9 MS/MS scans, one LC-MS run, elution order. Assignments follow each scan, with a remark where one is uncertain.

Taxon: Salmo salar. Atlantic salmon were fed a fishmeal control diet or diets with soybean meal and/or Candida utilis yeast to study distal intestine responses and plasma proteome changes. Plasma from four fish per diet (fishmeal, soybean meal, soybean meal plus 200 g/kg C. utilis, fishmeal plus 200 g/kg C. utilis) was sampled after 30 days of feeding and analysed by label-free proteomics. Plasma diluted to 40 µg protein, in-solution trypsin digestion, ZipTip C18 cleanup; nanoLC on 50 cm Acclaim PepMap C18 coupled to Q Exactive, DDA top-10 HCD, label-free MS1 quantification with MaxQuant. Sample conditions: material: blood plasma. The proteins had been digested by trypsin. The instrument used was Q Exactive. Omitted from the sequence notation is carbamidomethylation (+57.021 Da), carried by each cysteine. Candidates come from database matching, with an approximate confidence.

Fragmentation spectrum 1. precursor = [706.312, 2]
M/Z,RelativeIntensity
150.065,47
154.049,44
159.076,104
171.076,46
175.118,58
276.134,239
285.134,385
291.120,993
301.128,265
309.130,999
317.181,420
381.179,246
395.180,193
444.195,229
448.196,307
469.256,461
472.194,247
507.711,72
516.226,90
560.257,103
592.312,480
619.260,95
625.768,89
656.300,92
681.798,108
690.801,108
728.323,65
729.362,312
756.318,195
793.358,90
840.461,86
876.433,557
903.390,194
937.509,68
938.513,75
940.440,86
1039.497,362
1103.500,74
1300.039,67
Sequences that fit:
1. GNHYFHFQSM(+15.99)K (prob. 0.99)
Modified residues: oxidation on M10 | Backbone bonds with an ion: 6 of 10
Labelled peaks:
381.179,y3
656.300,y5
793.358,y6
940.440,y7
1103.500,y8
309.130,b3
472.194,b4
619.260,b5
756.318,b6
903.390,b7
516.226,b8(2+)
317.181,y3-CH4SO
729.362,y6-CH4SO
876.433,y7-CH4SO
1039.497,y8-CH4SO
291.120,b3-H2O
301.128,b5-H2O(2+)
507.711,b8-NH3(2+)
444.195,a4
728.323,a6
276.134,internal-FQ
285.134,internal-FH
448.196,internal-HYF
560.257,internal-FHFQ

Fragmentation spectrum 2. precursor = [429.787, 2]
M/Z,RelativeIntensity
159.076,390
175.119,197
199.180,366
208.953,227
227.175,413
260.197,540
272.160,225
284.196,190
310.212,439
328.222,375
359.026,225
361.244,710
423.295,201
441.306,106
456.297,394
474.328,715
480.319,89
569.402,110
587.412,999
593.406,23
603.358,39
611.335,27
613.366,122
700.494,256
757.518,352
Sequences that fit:
1. TGIILTLK (prob. 0.99)
Modified residues: none | Backbone bonds with an ion: 6 of 7
Labelled peaks:
260.197,y2
361.244,y3
474.328,y4
587.412,y5
700.494,y6
757.518,y7
159.076,b2
272.160,b3
569.402,y5-H2O
480.319,b5-H2O
199.180,internal-II-CO
227.175,internal-II
284.196,internal-GII
310.212,internal-ILT-H2O
328.222,internal-ILT
441.306,internal-IILT

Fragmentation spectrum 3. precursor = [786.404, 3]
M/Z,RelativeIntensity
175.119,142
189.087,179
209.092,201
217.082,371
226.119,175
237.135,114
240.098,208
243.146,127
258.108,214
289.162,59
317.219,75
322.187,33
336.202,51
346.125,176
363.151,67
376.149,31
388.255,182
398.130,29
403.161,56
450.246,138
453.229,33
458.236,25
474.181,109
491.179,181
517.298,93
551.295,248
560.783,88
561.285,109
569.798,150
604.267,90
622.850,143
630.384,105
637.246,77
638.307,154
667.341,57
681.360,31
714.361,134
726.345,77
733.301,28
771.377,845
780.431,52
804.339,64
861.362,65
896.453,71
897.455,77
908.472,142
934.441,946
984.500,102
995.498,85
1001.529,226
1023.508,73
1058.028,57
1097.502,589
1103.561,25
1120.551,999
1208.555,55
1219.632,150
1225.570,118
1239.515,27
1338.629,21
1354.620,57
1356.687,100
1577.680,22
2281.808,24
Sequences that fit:
1. NKNTLTTEVHVPDYDIEAGIK (prob. 0.99)
Modified residues: none | Backbone bonds with an ion: 11 of 20
Labelled peaks:
317.219,y3
388.255,y4
517.298,y5
630.384,y6
908.472,y8
1023.508,y9
1120.551,y10
560.783,y10(2+)
1219.632,y11
1356.687,y12
1058.028,y19(2+)
243.146,b2
458.236,b4
1001.529,b9
569.798,b10(2+)
226.119,b2-NH3
984.500,b9-NH3
561.285,b10-NH3(2+)
240.098,internal-EAG-H2O
258.108,internal-EAG
336.202,internal-VHV
376.149,internal-PDY
491.179,internal-PDYD
604.267,internal-PDYDI
733.301,internal-PDYDIE
Further peaks fit a co-eluting peptide: SEEQYYGYTGAFR [z=2] - y1 175.119, b2 217.082, y2 322.187, b3 346.125, y4 450.246, b4 474.181, y5 551.295, b5 637.246, y6 714.361, y7 771.377, y8 934.441, y9 1097.502, y10 1225.570

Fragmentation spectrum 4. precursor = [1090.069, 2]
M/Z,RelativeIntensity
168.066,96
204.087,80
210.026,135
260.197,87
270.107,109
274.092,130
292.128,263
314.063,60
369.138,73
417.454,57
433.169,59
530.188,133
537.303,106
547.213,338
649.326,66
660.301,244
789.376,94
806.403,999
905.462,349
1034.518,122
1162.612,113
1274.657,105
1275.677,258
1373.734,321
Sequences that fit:
1. LLYQEEQLKEVPGDYNIK (prob. 0.90)
Modified residues: none | Backbone bonds with an ion: 6 of 17
Labelled peaks:
260.197,y2
537.303,y4
806.403,y7
1034.518,y9
1162.612,y10
1274.657,b10
1373.734,b11
789.376,y7-NH3
270.107,internal-PGD
292.128,internal-YQ
433.169,internal-PGDY
547.213,internal-PGDYN
660.301,internal-PGDYNI

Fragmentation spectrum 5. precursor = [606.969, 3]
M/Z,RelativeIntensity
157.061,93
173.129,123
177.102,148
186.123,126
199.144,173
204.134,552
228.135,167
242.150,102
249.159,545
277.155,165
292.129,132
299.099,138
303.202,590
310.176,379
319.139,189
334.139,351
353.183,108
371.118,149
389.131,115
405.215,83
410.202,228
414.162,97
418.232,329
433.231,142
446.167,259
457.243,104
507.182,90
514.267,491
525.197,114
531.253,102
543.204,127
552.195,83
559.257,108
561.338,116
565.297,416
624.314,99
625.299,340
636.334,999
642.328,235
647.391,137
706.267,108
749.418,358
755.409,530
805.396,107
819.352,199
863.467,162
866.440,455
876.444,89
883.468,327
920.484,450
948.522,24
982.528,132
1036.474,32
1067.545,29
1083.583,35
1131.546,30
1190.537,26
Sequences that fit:
1. IYEGSDATVQLQGFYK (prob. 0.99)
Modified residues: none | Backbone bonds with an ion: 9 of 15
Labelled peaks:
310.176,y2
457.243,y3
514.267,y4
642.328,y5
755.409,y6
883.468,y7
982.528,y8
1083.583,y9
277.155,b2
625.299,y5-NH3
866.440,y7-NH3
819.352,b8-H2O
249.159,a2
389.131,internal-EGSD
Further peaks fit a co-eluting peptide: SGFGNIAFDVGK [z=2] - y2 204.134, b3 292.129, y3 303.202, y4 418.232, y5 565.297, y6 636.334, y7 749.418, y8 863.467, y9 920.484, y10 1067.545

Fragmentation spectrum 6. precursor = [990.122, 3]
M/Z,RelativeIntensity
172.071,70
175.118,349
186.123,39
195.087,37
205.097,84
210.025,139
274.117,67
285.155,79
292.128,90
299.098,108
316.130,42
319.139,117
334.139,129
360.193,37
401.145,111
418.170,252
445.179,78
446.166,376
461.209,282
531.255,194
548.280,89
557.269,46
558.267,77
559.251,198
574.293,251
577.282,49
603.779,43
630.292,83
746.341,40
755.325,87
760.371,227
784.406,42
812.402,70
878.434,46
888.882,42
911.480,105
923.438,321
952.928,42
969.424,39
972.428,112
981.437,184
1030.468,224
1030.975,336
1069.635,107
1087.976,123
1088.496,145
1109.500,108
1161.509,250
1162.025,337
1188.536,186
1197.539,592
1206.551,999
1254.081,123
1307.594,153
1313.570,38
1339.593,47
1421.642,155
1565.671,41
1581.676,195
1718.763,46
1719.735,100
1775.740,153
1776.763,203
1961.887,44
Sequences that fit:
1. SGFGNIAFDVGKGHCNTPGEYWLGNDR (prob. 0.99)
Modified residues: only the fixed ones | Backbone bonds with an ion: 15 of 26
Labelled peaks:
175.118,y1
461.209,y4
574.293,y5
760.371,y6
923.438,y7
1109.500,y9
1206.551,y10
603.779,y10(2+)
1307.594,y11
1421.642,y12
1581.676,y13
1775.740,y15
1030.468,y18(2+)
1087.976,y19(2+)
1161.509,y20(2+)
292.128,b3
557.269,y5-NH3
1188.536,y10-H2O
972.428,y17-NH3(2+)
274.117,b3-H2O
445.179,b5-H2O
446.166,b5-NH3
558.267,b6-H2O
559.251,b6-NH3
630.292,b7-NH3
172.071,internal-GN
186.123,internal-GK
195.087,internal-GH
205.097,internal-GF
285.155,internal-GNI
319.139,internal-FGN
334.139,internal-AFD
1030.975,y18(2+) 13C

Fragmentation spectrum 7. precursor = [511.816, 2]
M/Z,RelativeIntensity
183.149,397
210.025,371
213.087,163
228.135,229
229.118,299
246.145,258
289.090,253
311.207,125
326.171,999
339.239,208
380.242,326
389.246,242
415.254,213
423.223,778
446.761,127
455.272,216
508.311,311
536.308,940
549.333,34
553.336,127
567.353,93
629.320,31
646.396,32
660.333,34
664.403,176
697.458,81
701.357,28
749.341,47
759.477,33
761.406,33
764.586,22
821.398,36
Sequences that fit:
1. VEPIPLNIK (prob. 0.70)
Labelled peaks:
697.458,y6
229.118,b2
326.171,b3
536.308,b5
567.353,y5-NH3
389.246,y7-NH3(2+)
508.311,a5

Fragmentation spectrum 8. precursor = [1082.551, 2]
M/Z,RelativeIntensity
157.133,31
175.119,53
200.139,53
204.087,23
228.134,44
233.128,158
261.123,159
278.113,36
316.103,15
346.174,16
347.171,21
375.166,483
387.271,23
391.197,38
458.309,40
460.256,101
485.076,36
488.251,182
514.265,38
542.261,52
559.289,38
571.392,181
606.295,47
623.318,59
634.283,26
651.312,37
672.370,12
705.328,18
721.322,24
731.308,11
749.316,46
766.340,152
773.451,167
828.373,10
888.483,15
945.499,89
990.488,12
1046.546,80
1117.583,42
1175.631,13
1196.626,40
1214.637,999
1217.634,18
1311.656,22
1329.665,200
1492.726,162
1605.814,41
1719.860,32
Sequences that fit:
1. AIPYNLYDPATGDSDIALVR (prob. 0.99)
Modified residues: none | Backbone bonds with an ion: 15 of 19
Labelled peaks:
175.119,y1
387.271,y3
458.309,y4
571.392,y5
773.451,y7
888.483,y8
945.499,y9
1046.546,y10
1117.583,y11
1214.637,y12
1329.665,y13
1492.726,y14
1605.814,y15
1719.860,y16
990.488,y18(2+)
559.289,b5
672.370,b6
1196.626,y12-H2O
1311.656,y13-H2O
542.261,b5-NH3
157.133,a2
200.139,internal-NL-CO
228.134,internal-NL
233.128,internal-PY-CO
261.123,internal-PY
278.113,internal-YN
375.166,internal-PYN
391.197,internal-YNL
488.251,internal-IPYN
651.312,internal-PYNLY
766.340,internal-PYNLYD

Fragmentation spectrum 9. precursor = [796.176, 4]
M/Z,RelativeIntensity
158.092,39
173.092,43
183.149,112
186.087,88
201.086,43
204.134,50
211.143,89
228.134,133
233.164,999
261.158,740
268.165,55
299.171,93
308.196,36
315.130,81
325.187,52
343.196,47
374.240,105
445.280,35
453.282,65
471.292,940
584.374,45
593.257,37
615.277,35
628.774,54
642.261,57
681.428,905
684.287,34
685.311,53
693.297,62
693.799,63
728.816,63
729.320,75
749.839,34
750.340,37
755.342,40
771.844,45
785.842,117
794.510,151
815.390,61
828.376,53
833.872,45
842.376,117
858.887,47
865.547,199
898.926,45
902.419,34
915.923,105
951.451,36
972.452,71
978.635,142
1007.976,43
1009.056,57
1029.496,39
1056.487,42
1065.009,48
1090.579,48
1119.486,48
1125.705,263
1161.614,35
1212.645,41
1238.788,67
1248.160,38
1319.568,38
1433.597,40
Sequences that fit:
1. LFLNAEATAAYHFNNEHIFIAIPLPLGGK (prob. 0.98)
Modified residues: none | Backbone bonds with an ion: 14 of 28
Labelled peaks:
204.134,y2
471.292,y5
584.374,y6
681.428,y7
794.510,y8
865.547,y9
978.635,y10
1125.705,y11
1238.788,y12
1009.056,y18(2+)
1090.579,y19(2+)
1161.614,y21(2+)
261.158,b2
374.240,b3
972.452,b17(2+)
233.164,a2
158.092,internal-NA-CO
173.092,internal-AT
183.149,internal-IP-CO
186.087,internal-NA
201.086,internal-AE
211.143,internal-IP
228.134,internal-LN
268.165,internal-PLG
299.171,internal-LNA
308.196,internal-PLP
315.130,internal-NAE
325.187,internal-PLGG
445.280,internal-IFIA